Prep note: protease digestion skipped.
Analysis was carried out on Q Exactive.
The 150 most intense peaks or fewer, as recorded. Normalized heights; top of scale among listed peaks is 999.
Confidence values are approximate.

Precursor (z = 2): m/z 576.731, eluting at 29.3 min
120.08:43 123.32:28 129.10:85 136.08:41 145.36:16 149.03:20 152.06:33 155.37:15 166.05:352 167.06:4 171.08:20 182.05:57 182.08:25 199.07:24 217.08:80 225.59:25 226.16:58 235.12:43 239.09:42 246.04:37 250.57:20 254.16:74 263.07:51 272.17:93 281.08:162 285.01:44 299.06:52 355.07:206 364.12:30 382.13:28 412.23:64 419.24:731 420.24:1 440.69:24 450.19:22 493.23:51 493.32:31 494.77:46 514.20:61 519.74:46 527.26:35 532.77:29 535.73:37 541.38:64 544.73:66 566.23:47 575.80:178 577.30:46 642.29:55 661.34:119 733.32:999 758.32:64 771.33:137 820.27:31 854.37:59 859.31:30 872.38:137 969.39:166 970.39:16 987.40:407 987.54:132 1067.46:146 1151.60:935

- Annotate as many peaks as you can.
  166.05 y1, 281.08 y2, 382.13 y3, 226.16 b2, 412.23 b3, 527.26 b4, 642.29 b5, 771.33 b6, 872.38 b7, 987.40 b8, 217.08 y2-CH4SO, 263.07 y2-H2O, 364.12 y3-H2O, 854.37 b7-H2O, 969.39 b8-H2O, 544.73 parent-CH4SO 2+, 167.06 y1 iso1, 970.39 b8-H2O iso1

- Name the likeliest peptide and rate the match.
  KPWDDETDM[Oxidation] 99%